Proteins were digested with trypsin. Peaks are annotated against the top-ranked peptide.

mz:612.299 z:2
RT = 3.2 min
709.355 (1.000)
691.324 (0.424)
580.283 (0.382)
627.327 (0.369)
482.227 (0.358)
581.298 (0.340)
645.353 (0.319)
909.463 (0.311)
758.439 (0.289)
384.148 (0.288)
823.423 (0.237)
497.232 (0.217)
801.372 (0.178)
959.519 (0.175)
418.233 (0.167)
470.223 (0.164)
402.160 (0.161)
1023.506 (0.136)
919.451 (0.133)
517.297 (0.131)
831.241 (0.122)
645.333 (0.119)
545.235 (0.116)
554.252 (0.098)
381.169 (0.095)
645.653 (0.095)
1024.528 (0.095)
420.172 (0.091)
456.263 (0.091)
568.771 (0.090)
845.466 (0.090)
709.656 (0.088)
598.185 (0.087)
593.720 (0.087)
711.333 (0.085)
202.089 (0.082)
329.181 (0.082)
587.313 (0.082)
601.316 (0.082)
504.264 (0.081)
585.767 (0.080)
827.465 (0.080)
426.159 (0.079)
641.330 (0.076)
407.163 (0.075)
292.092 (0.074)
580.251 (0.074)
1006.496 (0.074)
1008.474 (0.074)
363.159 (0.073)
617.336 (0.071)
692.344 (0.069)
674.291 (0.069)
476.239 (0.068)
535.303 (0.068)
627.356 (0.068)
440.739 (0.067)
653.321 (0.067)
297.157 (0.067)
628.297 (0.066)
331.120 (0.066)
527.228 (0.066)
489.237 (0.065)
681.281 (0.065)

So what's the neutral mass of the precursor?
Taking the proton mass 1.00728 off the m/z and then multiplying by 2 gives 1222.583 Da.

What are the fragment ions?
482.227 → y(4)+
581.298 → y(5)+ +V
709.355 → y(6)+ +Q
909.463 → y(8)+ +SI
1023.506 → y(9)+ +N
402.160 → b(4)+
517.297 → y(5)-CH4SO+
645.353 → y(6)-CH4SO+
758.439 → y(7)-CH4SO+
845.466 → y(8)-CH4SO+
959.519 → y(9)-CH4SO+
1006.496 → y(9)-NH3+
384.148 → b(4)-H2O+
497.232 → b(5)-H2O+
329.181 → int(SIQ)

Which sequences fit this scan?
AENSIQVSM[+15.9949]TK
How sure: 0.99
Not ruled out: nothing close

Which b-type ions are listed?
b4.

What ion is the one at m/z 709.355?
The ion observed at m/z 709.355 is y(6)+. It represents the last 6 residues (QVSMTK), charge 1+.

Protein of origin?
DNA/RNA-binding protein Alba 3, putative (ALBA3, A0A0Y9YAR9), residues 12 to 22.